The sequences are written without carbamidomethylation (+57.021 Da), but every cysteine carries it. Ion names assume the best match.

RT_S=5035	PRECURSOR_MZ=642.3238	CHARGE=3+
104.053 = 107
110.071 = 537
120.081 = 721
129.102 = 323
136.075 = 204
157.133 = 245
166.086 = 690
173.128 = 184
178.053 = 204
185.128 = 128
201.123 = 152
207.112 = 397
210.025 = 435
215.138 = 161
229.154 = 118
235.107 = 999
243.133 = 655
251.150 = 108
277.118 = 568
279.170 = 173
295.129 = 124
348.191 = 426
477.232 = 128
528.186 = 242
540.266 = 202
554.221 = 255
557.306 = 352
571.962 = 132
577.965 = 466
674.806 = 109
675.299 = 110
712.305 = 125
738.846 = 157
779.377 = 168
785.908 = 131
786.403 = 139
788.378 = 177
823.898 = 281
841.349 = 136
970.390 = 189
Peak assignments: immonium H = 110.071 | immonium F = 120.081 | y1 = 166.086 | y2 = 279.170 | b4 = 528.186 | b6 = 712.305 | b12^2 = 738.846 | b13-18^2 = 779.377 | b13^2 = 788.378 | b14^2 = 823.898 | b7 = 841.349 | b8 = 970.390
Candidate sequences:
1) [+42.0106]-TSCHIAEEHIQKVAIF, probability 99%
Mods: acetylation on the N-terminus; Formula: C85H133N23O26S; Calculated monoisotopic mass: 1923.9513 Da; Matched intensity: 32%; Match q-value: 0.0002; Protein match: Aspartoacylase (ASPA, P45381); Organism: Homo sapiens; Observed mass: 1923.950 Da

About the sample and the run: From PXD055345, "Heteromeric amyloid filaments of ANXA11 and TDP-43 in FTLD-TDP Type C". Biological source: Homo sapiens. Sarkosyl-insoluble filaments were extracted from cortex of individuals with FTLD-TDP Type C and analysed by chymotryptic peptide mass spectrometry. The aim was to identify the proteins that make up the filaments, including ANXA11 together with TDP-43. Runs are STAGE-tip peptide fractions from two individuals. Proteolysis: chymotrypsin. How were the spectra acquired? On Q Exactive Plus, using HCD.